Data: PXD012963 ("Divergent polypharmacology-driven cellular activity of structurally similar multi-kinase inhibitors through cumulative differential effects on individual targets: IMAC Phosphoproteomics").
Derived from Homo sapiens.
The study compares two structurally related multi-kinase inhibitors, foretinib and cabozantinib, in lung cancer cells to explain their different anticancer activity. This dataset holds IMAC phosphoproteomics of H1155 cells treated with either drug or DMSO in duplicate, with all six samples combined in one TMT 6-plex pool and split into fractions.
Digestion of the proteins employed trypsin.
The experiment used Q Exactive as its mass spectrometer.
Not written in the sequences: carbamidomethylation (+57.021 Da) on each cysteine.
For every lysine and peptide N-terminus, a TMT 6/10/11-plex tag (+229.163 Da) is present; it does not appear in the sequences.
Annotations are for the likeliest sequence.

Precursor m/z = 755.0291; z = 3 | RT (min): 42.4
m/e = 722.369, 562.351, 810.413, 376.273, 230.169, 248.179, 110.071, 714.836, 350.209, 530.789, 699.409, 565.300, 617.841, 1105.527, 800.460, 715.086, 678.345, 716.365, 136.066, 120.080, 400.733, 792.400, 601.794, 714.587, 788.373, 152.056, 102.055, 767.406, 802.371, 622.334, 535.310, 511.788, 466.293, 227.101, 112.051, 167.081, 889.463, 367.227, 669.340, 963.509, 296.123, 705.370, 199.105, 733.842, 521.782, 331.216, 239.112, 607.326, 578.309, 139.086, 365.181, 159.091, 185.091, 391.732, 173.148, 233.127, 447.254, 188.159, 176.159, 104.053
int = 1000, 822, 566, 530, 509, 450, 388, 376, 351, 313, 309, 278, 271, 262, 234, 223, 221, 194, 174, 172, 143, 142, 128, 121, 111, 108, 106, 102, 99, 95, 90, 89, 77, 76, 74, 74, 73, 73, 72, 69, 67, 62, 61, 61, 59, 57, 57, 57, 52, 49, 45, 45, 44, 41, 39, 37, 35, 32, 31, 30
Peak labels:
  376.273 y1 +K
  562.351 y2 +W
  699.409 y3 +H
  350.209 y3++
  800.460 y4 +T
  400.733 y4++
  963.509 y5 +Y
  530.789 y6++ +P
  331.216 b1 +T
  535.310 b3 +GF
  622.334 b4 +S
  810.413 b6 +TS
  391.732 y4-H2O++
  521.782 y6-H2O++
  565.300 y7-H3PO4++
  678.345 y9-H3PO4++
  705.370 b5-H2O
  792.400 b6-H2O
  889.463 b7-H2O
  1105.527 b9-H3PO4
  802.371 b13-H3PO4++
  722.369 parent-H3PO4+++
  167.081 int. SP-H2O
  185.091 int. SP
  199.105 int. PE-CO
  227.101 int. PE
  239.112 int. TH
  102.055 immonium E
  110.071 immonium H
  120.080 immonium F
  159.091 immonium W
  230.169 cleaved tag
Best hit: TGFSTSPES[Phospho]PYTHWK (99%)
Chemical formula: C95[13C]8H150N21[15N]2O32P; Mass error: -4.8 ppm; Explained intensity: 70%; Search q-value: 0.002; Observed mass: 2262.065 Da